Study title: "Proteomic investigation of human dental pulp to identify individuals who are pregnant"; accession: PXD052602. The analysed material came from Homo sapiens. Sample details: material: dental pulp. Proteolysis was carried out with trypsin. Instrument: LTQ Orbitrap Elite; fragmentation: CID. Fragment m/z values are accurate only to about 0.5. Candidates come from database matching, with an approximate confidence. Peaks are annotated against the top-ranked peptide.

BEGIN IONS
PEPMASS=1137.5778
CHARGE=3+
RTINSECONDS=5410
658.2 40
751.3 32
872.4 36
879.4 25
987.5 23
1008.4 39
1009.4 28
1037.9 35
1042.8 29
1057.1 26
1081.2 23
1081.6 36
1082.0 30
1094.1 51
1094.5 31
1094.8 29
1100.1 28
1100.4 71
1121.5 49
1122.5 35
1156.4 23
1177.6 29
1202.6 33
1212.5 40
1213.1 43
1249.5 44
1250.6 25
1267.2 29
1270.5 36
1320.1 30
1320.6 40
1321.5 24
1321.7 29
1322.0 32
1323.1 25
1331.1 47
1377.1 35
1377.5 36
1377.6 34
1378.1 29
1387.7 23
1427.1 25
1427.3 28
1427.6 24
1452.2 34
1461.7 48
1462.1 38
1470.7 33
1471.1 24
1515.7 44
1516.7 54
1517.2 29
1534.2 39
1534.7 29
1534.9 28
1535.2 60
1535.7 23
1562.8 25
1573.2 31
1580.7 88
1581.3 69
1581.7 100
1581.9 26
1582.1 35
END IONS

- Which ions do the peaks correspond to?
  658.2 = y6 | 872.4 = y8 +VD | 987.5 = y9 +D | 1100.4 = y10 +I | 1081.6 = y19++ | 1202.6 = y21++ +LQ | 1331.1 = y23++ +QE | 1387.7 = y24++ +I | 1452.2 = y25++ +E | 1516.7 = y26++ +E | 1580.7 = y27++ +E | 1100.1 = y28+++ +H | 751.3 = b6 | 879.4 = b7 +Q | 1008.4 = b8 +E | 1121.5 = b9 +L | 1249.5 = b10 +Q | 1320.6 = b11 +A | 1042.8 = b17++ | 1156.4 = b19++ +VQ | 1213.1 = b20++ +I | 1270.5 = b21++ +D | 1320.1 = b22++ +V | 1377.5 = b23++ +D | 1427.1 = b24++ +V | 1534.2 = b26++ +SK | 1009.4 = b8 isotope | 1122.5 = b9 isotope | 1250.6 = b10 isotope | 1321.5 = b11 isotope

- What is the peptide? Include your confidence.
  LHEEEIQELQAQIQEQHVQIDVDVSKPDL 99%